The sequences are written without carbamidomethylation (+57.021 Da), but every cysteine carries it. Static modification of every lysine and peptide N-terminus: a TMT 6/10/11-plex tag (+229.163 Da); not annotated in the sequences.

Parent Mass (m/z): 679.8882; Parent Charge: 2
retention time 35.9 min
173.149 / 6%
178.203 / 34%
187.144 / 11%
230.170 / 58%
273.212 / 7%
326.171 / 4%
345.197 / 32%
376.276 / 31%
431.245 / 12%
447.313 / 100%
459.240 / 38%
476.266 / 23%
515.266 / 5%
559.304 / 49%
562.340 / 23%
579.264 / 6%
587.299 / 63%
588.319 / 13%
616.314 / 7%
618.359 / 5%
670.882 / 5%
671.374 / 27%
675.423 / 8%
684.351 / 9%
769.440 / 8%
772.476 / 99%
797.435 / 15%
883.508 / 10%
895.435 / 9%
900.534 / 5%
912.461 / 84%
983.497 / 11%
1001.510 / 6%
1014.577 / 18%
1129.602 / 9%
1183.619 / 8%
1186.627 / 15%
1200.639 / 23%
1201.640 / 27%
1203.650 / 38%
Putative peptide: DNQPLDAK, secure
Elemental formula: C53[13C]8H101N13[15N]2O19 | Precursor mass error: +0.8 ppm | Observed mass: 1357.762 Da
Marked peaks: 230.170 (cleaved tag), 326.171 (int PLD), 345.197 (b(1)+), 376.276 (y(1)+), 431.245 (a(2)+), 447.313 (y(2)+), 459.240 (b(2)+), 559.304 (a(3)+), 562.340 (y(3)+), 587.299 (b(3)+), 670.882 (precursor-H2O++), 671.374 (precursor-NH3++), 675.423 (y(4)+), 684.351 (b(4)+), 769.440 (a(5)+), 772.476 (y(5)+), 797.435 (b(5)+), 883.508 (y(6)-NH3+), 895.435 (b(6)-NH3+), 900.534 (y(6)+), 912.461 (b(6)+), 983.497 (b(7)+), 1014.577 (y(7)+)

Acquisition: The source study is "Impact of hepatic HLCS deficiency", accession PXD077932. The sample material stems from Mus musculus. Conditions of this sample: run type: fraction series; material: liver; genotype: Hlcs floxed; time: 24 h fasted; tmt mix: eGFP-injected control and iCre-injected Hlcs liver knockout; fraction: 20. Protease used: trypsin. The instrument in this experiment was Orbitrap Fusion Lumos; ions were fragmented by HCD.